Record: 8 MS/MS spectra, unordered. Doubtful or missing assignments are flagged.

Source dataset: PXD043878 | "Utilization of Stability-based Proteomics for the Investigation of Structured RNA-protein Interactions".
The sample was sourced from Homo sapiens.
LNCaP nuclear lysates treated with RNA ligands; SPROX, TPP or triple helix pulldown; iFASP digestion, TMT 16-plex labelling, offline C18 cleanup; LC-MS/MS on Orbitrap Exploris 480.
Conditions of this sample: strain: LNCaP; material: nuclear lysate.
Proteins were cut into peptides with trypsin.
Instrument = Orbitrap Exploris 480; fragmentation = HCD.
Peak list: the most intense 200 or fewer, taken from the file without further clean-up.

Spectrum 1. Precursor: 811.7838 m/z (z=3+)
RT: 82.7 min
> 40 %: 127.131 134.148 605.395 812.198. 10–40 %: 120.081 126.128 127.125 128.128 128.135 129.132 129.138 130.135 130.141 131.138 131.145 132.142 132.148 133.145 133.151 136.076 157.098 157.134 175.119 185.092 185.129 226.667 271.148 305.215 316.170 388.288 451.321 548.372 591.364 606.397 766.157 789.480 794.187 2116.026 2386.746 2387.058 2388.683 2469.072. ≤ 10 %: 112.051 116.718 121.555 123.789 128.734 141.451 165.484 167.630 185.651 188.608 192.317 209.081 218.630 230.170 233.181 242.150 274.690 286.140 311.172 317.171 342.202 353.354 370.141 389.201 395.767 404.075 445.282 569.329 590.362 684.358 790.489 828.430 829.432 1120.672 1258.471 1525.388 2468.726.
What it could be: no confident match

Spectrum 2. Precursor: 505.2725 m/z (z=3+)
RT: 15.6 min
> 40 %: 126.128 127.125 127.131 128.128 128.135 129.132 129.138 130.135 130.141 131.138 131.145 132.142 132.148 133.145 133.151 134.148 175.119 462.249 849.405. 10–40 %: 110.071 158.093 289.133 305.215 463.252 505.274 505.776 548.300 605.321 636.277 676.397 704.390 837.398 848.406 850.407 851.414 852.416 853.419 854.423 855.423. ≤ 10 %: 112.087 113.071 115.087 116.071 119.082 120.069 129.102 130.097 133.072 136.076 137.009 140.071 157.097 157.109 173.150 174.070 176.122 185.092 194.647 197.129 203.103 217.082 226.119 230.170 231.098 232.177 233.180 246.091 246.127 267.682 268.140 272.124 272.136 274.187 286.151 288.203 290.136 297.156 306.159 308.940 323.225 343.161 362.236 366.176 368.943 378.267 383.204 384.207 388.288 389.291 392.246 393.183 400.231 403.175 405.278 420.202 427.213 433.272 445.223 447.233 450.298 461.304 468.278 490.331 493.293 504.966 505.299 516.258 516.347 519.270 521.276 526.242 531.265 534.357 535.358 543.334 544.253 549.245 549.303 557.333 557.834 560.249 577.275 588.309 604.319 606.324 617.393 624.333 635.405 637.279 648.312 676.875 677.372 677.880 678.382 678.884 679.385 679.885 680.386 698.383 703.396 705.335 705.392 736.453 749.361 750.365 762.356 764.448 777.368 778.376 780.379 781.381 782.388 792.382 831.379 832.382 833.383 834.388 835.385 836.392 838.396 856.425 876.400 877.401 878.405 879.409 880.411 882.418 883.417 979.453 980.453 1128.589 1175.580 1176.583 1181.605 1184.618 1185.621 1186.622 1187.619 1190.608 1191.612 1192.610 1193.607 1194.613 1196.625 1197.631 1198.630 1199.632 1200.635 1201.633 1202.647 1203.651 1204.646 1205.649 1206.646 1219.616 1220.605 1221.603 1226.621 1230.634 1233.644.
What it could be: no peptide assigned

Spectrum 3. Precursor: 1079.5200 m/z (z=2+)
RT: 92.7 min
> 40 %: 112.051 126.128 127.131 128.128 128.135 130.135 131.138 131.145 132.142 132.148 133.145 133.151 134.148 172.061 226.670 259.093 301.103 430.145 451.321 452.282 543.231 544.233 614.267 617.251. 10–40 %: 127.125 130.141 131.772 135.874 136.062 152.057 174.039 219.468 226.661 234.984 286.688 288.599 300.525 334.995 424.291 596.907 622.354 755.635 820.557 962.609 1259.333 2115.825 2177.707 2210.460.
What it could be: no reliable match

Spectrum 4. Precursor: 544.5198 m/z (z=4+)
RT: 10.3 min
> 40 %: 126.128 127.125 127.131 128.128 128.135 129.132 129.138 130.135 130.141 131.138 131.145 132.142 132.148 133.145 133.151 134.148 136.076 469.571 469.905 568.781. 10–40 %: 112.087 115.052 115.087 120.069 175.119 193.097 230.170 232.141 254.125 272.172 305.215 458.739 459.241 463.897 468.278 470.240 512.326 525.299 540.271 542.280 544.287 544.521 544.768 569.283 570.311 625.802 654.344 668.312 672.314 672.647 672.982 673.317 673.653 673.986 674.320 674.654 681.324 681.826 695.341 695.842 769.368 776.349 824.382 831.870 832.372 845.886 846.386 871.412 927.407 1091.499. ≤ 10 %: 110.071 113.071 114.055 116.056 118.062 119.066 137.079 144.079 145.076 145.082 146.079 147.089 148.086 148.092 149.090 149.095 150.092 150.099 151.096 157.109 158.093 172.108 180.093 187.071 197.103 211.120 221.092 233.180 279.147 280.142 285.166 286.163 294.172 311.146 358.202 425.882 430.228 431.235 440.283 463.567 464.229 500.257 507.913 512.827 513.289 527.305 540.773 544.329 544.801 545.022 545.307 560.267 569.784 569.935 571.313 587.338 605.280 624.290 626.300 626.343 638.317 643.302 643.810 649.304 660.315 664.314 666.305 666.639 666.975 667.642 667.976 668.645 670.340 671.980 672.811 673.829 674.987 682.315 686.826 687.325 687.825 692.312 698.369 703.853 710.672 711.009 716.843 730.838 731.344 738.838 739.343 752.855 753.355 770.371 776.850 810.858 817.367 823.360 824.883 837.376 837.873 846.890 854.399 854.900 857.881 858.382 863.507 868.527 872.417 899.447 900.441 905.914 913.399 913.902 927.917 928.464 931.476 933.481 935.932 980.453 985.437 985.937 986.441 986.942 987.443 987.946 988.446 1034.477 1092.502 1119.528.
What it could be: unidentified

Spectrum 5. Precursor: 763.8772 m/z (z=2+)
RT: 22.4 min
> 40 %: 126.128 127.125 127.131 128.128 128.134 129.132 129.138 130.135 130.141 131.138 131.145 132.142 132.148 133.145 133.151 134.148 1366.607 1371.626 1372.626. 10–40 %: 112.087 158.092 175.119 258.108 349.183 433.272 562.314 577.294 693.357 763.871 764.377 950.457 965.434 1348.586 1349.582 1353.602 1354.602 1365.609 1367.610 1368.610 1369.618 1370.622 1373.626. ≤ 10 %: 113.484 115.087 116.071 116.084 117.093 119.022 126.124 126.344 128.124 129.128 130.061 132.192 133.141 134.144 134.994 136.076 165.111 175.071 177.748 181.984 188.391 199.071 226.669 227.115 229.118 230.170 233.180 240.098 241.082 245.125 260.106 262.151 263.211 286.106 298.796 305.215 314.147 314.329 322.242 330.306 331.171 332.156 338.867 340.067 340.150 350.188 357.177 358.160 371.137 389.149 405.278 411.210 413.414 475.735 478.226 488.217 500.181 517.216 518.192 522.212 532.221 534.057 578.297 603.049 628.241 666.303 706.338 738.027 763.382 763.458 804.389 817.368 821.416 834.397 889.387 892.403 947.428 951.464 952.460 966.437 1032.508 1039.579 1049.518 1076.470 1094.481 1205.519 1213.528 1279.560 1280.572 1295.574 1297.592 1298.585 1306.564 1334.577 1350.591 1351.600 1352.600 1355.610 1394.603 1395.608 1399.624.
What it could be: no peptide assigned

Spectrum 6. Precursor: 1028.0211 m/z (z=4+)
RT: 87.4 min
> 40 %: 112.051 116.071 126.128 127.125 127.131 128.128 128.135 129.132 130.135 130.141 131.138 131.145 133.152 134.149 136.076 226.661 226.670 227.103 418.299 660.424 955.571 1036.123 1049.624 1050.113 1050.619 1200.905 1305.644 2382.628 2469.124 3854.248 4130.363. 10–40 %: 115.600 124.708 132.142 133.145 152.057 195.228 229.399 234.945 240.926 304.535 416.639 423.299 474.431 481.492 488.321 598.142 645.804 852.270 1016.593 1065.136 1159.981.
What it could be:
1) (+304.21)-LLELENVPIPERPPPVPPPPTNFNFCYDCSIAEP - 0.60
2) another sequence or form - 0.40
Labelled peaks:
* 130.135 = reporter
* 134.149 = reporter
* 127.131 = reporter
* 227.103 = y2-H2O
* 128.128 = reporter
* 660.424 = b3
* 131.145 = reporter
* 136.076 = immonium Y
* 126.128 = reporter
* 127.125 = reporter
* 128.135 = reporter
* 116.071 = y1
* 133.152 = reporter
* 418.299 = b1
* 129.132 = reporter
* 130.141 = reporter
* 131.138 = reporter
* 1049.624 = b16++
* 1016.593 = b6
* 133.145 = reporter
* 132.142 = reporter

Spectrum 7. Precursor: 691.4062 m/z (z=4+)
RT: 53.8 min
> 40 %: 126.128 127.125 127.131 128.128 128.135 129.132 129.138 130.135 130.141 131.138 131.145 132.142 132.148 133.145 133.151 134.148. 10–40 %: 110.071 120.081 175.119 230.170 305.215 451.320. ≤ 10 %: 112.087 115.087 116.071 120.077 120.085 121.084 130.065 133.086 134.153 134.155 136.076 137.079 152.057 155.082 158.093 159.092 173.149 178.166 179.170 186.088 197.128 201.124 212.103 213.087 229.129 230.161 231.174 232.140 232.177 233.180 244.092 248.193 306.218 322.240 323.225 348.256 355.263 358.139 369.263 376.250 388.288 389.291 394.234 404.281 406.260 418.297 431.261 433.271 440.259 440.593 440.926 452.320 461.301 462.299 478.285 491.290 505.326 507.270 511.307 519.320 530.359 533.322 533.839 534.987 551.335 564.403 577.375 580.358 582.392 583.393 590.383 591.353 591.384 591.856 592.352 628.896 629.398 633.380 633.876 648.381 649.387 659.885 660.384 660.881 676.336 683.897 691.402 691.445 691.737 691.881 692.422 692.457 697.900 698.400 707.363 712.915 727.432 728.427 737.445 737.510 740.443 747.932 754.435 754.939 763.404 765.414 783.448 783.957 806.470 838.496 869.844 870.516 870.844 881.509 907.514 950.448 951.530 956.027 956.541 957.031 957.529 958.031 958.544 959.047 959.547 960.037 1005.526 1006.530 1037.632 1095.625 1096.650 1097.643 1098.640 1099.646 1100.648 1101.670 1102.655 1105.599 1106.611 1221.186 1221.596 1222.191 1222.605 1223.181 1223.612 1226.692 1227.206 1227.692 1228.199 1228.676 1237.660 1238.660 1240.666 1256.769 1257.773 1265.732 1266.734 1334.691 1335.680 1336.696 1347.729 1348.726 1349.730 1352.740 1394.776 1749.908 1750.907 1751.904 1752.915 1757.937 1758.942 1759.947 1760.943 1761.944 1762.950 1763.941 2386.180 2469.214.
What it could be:
1) (+304.21)-NEK(+304.21)GEVEQEK(+304.21)LDK(+304.21) - 0.30
2) another sequence or form - 0.70
Labelled peaks:
* 128.128 = reporter
* 133.151 = reporter
* 130.135 = reporter
* 126.128 = reporter
* 128.135 = reporter
* 127.125 = reporter
* 132.142 = reporter
* 134.148 = reporter
* 133.145 = reporter
* 129.132 = reporter
* 127.131 = reporter
* 130.141 = reporter
* 131.138 = reporter
* 132.148 = reporter
* 131.145 = reporter
* 129.138 = reporter
* 305.215 = whole tag
* 451.320 = y1
* 697.900 = b7++
* 633.380 = b6++
* 698.400 = b7++ 13C
* 1099.646 = y11-NH3++
* 452.320 = y1 13C
* 633.876 = b6++ 13C
* 519.320 = b4++
* 1394.776 = b7
* 306.218 = whole tag 13C
* 740.443 = y7-H2O++
* 134.155 = reporter
* 1265.732 = b6
* 1266.734 = b6 13C
* 134.153 = reporter
* 1037.632 = b4

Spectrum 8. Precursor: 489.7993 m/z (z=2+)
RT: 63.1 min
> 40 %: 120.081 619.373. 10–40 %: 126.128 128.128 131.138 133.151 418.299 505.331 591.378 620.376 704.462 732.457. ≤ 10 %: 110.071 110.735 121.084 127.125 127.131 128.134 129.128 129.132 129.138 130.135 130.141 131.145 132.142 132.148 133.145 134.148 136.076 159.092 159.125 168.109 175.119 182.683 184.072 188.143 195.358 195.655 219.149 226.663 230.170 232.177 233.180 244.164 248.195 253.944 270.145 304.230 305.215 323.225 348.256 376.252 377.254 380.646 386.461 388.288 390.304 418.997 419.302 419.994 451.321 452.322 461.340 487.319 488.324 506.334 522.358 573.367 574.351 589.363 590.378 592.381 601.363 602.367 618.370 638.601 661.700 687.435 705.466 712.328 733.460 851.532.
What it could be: no confident match